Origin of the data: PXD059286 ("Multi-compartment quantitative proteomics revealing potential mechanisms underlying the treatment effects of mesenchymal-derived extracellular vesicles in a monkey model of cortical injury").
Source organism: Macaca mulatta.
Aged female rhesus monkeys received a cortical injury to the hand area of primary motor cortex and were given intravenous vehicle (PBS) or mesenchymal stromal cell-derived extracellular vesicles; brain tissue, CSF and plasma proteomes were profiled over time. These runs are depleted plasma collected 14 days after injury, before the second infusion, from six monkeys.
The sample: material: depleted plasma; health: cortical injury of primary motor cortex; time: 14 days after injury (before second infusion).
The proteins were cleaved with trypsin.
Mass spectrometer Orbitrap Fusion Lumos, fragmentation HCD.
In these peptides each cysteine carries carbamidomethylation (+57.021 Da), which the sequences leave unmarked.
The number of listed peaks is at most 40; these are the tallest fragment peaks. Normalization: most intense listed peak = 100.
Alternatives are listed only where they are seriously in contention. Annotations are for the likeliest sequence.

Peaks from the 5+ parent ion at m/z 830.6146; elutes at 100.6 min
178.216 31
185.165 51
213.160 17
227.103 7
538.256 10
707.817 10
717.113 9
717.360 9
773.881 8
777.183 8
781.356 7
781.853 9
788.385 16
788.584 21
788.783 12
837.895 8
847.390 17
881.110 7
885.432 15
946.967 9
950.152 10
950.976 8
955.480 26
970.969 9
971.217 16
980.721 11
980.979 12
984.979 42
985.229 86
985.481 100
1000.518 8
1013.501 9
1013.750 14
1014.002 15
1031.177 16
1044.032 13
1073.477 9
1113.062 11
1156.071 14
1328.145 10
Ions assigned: a2+ 185.165, y25+++ 955.480, b2+ 213.160, y23+++ 885.432, y20++ 1156.071, y18++ 1044.032, y12++ 707.817, y9++ 538.256, y13++ M+1 781.853, b20+++ 717.360, y14++ 837.895, y16++ 950.976, y17++ 1000.518, y13++ 781.356
Possible identities:
1. VLGPFCGEKAPEPINTQSHSVLILFHSDNSGENRGWR (90%)
Modified residues: only the fixed ones | Error: +1.9 ppm | Explained intensity: 28% | Measured neutral mass: 4148.037 Da